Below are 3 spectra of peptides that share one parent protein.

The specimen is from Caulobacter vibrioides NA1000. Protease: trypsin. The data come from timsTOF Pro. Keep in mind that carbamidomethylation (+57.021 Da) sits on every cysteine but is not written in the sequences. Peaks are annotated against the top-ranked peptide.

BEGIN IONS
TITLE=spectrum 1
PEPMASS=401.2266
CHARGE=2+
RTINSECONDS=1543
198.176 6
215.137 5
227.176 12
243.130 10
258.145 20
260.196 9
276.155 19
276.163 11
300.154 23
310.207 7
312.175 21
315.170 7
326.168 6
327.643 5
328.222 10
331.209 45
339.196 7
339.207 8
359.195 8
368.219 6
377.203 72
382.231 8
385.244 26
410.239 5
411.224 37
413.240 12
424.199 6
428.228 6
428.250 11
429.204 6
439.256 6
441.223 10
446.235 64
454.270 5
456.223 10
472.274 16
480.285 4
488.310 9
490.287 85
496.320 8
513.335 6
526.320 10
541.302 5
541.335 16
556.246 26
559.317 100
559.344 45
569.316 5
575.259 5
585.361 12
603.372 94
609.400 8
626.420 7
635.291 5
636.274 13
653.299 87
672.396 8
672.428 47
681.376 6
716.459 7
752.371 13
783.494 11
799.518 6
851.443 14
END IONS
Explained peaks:
331.209  y(3) +GVR
446.235  y(4) +D
559.317  y(5) +L
672.396  y(6) +L
243.130  b(2) +EL
428.228  y(4)-H2O
429.204  y(4)-NH3
541.302  y(5)-H2O
215.137  a(2)
328.222  a(3)
What it could be:
#1 ELLDGVR - 0.90
Further peaks fit a co-eluting peptide: KLADILK/2 at m/z 400.76, with y(2) 260.196, b(4) 428.250, b(5) 541.335, y(5) 559.344, y(6) 672.428

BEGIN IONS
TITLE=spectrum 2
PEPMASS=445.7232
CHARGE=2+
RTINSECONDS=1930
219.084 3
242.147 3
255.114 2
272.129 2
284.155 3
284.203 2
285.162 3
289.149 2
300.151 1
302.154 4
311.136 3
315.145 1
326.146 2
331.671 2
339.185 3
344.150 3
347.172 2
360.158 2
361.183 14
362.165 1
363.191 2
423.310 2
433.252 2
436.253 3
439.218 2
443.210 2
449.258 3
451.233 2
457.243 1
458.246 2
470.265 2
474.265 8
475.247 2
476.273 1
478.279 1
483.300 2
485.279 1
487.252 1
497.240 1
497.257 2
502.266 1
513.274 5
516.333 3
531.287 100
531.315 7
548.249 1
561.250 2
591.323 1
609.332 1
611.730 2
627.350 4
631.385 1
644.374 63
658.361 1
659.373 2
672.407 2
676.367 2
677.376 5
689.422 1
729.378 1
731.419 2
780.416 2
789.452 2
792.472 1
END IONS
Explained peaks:
361.183  y(3) +ADR
474.265  y(4) +L
531.287  y(5) +G
644.374  y(6) +L
360.158  b(3) +DML
457.243  y(4)-NH3
513.274  y(5)-H2O
627.350  y(6)-NH3
242.147  int(GLA)
302.154  int(MLG)
What it could be:
#1 DMLGLADR - 0.99

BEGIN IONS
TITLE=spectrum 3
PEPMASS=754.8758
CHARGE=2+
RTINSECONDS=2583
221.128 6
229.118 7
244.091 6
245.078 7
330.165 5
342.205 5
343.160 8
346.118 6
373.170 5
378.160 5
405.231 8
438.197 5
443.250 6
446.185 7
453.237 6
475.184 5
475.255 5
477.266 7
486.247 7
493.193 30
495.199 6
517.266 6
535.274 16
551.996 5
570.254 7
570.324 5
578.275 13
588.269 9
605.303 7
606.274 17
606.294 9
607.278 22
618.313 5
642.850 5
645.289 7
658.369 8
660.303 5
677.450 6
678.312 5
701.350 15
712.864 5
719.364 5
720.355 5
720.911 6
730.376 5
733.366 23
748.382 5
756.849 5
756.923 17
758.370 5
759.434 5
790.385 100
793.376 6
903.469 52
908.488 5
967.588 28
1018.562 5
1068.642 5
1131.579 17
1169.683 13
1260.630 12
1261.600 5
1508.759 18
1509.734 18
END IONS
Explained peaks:
405.231  y(3) +MVR
605.303  y(5) +EA
733.366  y(6) +Q
790.385  y(7) +G
903.469  y(8) +I
1131.579  y(10) +DL
1260.630  y(11) +E
378.160  b(3) +TFE
493.193  b(4) +D
606.274  b(5) +L
719.364  b(6) +I
475.184  b(4)-H2O
588.269  b(5)-H2O
701.350  b(6)-H2O
758.370  b(7)-H2O
221.128  a(2)
229.118  int(DL)
245.078  int(ED)
What it could be:
#1 TFEDLIGQEAMVR - 0.99

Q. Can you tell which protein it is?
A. DNA polymerase III subunit gamma/tau (dnaX, A0A0H3C6E2).

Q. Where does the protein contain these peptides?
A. TFEDLIGQEAMVR (67-79), ELLDGVR (163-169), DMLGLADR (298-305).

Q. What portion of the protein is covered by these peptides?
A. covered=28; length=608 residues; coverage=5%